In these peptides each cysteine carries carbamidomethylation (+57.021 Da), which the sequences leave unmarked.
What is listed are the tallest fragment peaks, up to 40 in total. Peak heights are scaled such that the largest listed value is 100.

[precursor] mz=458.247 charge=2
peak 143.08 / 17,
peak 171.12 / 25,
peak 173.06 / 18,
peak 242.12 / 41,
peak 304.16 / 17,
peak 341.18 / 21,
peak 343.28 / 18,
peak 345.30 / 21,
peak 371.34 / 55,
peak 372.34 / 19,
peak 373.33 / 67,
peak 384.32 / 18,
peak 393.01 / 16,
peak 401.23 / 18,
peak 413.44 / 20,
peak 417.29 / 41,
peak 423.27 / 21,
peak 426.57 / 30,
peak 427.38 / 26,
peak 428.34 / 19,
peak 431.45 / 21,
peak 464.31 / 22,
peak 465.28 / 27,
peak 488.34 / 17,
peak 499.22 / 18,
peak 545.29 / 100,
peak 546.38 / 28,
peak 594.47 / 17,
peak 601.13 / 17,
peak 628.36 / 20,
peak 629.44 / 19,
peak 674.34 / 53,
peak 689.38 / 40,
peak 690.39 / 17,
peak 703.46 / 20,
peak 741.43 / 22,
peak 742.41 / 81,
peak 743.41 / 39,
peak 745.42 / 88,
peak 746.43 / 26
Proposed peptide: GIAEGALER 99%
Modifications: none
Formula: C38H66N12O14
Calculated monoisotopic mass: 914.4821 Da
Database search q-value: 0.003
Measured neutral mass: 914.479 Da
Order taken from the database: G1-I2
Matched peaks: 545.29 (y5) | 745.42 (y7) | 373.33 (y7++) | 371.34 (b4) | 674.34 (y6) | 242.12 (b3) | 417.29 (y3) | 546.38 (y5 M+1) | 746.43 (y7 M+1) | 171.12 (b2) | 741.43 (b8) | 372.34 (b4 M+1) | 499.22 (b6) | 143.08 (a2) | 304.16 (y2) | 488.34 (y4)

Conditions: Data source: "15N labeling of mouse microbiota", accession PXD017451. Stool protein extracted with SDS/urea buffer; day 0 light sample spiked 1:1 into each 15N-labelled sample; in-solution trypsin digestion; LC-MS/MS on LTQ Orbitrap Elite. Conditions of this sample: organism: Mus musculus gut microbiota; material: stool; treatment: 15N-labelled diet; mixture: labelled sample plus unlabelled day 0 reference. Protein digestion was performed with trypsin. Instrument and fragmentation method: LTQ Orbitrap Elite, CID. Fragment masses are of low resolution, good to about 0.5 m/z.